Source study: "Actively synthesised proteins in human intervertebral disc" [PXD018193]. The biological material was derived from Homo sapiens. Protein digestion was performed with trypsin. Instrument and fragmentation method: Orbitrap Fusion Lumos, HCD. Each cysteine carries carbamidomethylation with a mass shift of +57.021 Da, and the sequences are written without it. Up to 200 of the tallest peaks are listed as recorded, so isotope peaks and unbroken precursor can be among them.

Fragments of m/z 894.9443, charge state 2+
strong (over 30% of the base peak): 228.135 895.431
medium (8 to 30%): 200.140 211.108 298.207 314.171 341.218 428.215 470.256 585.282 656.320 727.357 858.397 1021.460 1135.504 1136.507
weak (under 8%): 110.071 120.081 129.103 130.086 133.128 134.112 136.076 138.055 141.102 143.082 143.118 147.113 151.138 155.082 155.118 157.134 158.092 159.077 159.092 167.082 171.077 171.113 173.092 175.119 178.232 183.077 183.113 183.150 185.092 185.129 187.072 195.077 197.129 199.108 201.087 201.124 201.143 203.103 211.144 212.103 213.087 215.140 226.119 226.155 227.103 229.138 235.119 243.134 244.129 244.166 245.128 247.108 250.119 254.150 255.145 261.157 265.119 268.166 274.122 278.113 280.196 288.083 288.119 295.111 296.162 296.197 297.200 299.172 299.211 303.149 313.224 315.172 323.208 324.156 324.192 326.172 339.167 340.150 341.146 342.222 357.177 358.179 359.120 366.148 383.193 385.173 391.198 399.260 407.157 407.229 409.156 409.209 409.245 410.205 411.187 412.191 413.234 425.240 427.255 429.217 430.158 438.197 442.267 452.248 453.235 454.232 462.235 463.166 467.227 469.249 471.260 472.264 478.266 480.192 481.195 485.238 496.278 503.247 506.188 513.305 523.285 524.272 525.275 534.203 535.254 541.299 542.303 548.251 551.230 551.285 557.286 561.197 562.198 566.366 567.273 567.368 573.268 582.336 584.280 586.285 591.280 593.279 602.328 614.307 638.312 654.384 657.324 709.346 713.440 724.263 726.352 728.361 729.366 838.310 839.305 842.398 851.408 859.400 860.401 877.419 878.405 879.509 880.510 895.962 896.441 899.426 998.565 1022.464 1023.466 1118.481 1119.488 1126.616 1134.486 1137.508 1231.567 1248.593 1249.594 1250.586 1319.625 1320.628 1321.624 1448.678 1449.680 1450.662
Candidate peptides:
  LNLEAINYMAADGDFK(+4), probability 0.99
Mods: a SILAC label on K16
Formula: C79H117[2H]4N19O26S
Theoretical neutral mass: 1787.8702 Da
Error: +2.2 ppm
Cleavages seen: 13 of 15
Fragment annotation: 228.135 = b2 | 298.207 = y2 | 727.357 = y7 | 1135.504 = y10 | 656.320 = y6 | 858.397 = y8 | 585.282 = y5 | 314.171 = internal LEA | 211.108 = b2-NH3 | 1136.507 = y10 isotope | 200.140 = a2 | 1021.460 = y9 | 341.218 = b3 | 428.215 = internal NLEA | 243.134 = internal LE | 357.177 = internal NLE | 120.081 = immonium F | 728.361 = y7 isotope | 859.400 = y8 isotope | 1248.593 = y11 | 1319.625 = b12 | 299.172 = internal AIN | 136.076 = immonium Y | 1249.594 = y11 isotope | 1022.464 = y9 isotope | 409.156 = internal NYM | 229.138 = b2 isotope | 657.324 = y6 isotope | 541.299 = b5 | 1320.628 = b12 isotope | 278.113 = internal NY | 524.272 = b5-NH3 | 586.285 = y5 isotope | 299.211 = y2 isotope | 288.083 = internal DGD | 323.208 = b3-H2O | 250.119 = internal NY-CO | 359.120 = internal ADGD | 1118.481 = y10-NH3 | 215.140 = internal LE-CO | 391.198 = internal INY | 1449.680 = y13 isotope | 480.192 = internal NYMA | 462.235 = internal AINY | 151.138 = y1 | 1137.508 = y10 2nd isotope | 201.087 = internal EA | 523.285 = b5-H2O | 133.128 = y1-H2O | 453.235 = b4-NH3 | 1448.678 = y13 | 429.217 = internal NLEA isotope | 1250.586 = y11 2nd isotope | 157.134 = internal AI-CO | 296.162 = internal LEA-H2O | 159.077 = internal AD-CO | 185.129 = internal AI | 452.248 = b4-H2O | 709.346 = y7-H2O | 1023.466 = y9 2nd isotope | 860.401 = y8 2nd isotope | 1321.624 = b12 2nd isotope | 187.072 = internal AD | 638.312 = y6-H2O | 143.082 = internal AA | 134.112 = y1-NH3 | 413.234 = y3 | 342.222 = b3 isotope | 173.092 = internal EA-CO | 729.366 = y7 2nd isotope | 324.192 = b3-NH3 | 339.167 = internal NLE-H2O | 567.273 = y5-H2O | 513.305 = a5 | 274.122 = internal MAA | 525.275 = b5-NH3 isotope | 358.179 = internal NLE isotope | 280.196 = y2-H2O | 1231.567 = y11-NH3 | 295.111 = internal YM | 313.224 = a3 | 427.255 = internal LEAI | 315.172 = internal LEA isotope | 366.148 = internal YMA | 1119.488 = y10-NH3 isotope | 542.303 = b5 isotope | 481.195 = internal NYMA isotope | 654.384 = b6 | 201.143 = a2 isotope | 183.077 = internal EA-H2O